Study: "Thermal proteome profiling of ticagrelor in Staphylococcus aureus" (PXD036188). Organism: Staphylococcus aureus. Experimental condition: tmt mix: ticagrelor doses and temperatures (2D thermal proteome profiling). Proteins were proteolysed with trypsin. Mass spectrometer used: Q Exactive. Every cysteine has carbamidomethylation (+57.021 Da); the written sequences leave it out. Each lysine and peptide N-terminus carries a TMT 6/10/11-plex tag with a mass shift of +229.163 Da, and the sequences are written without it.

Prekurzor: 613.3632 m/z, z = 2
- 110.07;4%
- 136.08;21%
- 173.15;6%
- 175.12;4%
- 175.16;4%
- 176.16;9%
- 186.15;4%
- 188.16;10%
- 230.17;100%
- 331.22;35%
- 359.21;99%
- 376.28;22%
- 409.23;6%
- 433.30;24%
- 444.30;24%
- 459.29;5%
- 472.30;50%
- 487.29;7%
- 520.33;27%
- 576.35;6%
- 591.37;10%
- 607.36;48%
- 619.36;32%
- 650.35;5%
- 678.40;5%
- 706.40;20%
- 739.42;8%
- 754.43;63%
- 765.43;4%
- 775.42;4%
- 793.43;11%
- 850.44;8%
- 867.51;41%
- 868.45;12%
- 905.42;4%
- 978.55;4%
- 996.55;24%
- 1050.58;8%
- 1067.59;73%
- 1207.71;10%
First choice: EIFSSGK
Probability: 99%
Modifications: only the fixed ones; Elemental formula: C50[13C]8H94N10[15N]2O16; Calculated monoisotopic mass: 1224.7120 Da; Precursor error: -0.1 ppm; Intensity explained: 73%; Bonds covered: 6 of 6; Observed mass: 1224.712 Da
Marked peaks:
cleaved tag: 230.17
a1: 331.22
b1: 359.21
y1: 376.28
y2: 433.30
a2: 444.30
b2: 472.30
y3: 520.33
a3: 591.37
y4: 607.36
b3: 619.36
a4: 678.40
b4: 706.40
y5: 754.43
a5: 765.43
b5-H2O: 775.42
b5: 793.43
b6: 850.44
y6: 867.51